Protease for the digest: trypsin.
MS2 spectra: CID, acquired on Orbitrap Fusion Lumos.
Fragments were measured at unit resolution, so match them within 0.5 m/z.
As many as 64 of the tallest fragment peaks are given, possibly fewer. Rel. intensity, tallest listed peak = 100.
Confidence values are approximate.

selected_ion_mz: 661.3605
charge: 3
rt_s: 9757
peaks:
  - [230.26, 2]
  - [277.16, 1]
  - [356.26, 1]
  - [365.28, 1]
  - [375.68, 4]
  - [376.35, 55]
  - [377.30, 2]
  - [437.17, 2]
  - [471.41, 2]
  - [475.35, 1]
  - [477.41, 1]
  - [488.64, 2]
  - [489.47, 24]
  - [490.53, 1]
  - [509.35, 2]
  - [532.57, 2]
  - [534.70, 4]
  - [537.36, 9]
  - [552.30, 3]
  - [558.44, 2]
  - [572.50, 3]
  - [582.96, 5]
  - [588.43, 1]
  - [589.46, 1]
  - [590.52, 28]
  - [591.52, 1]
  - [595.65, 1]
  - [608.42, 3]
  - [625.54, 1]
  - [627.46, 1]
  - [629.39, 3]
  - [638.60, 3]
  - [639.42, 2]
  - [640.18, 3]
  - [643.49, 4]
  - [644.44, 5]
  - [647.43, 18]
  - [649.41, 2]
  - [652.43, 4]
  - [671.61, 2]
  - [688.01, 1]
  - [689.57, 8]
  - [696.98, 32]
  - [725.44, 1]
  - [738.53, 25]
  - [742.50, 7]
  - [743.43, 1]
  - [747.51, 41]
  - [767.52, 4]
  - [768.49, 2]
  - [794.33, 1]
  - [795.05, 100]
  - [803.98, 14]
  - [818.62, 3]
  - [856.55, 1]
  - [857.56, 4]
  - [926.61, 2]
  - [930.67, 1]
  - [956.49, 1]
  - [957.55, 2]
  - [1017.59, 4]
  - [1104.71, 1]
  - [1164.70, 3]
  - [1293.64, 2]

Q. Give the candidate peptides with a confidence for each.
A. [TMT6plex]-AEGAALDC[Carbamidomethyl]FEVTLK[TMT6plex] (secure, 99%)

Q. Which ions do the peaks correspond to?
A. y1 376.35, y2 489.47, y3 590.52, y4 689.57, y5 818.62, b5 629.39, b6 742.50, b7 857.56, b8 1017.59, b9 1164.70, b9++ 582.96, b10 1293.64, b10++ 647.43, b11++ 696.98, b12++ 747.51, b13++ 803.98, y2-H2O 471.41, y3-H2O 572.50, y4-H2O 671.61, b10-H2O++ 638.60, b12-H2O++ 738.53, b13-H2O++ 795.05, y1 isotope 377.30, y2 isotope 490.53, y3 isotope 591.52, b6 isotope 743.43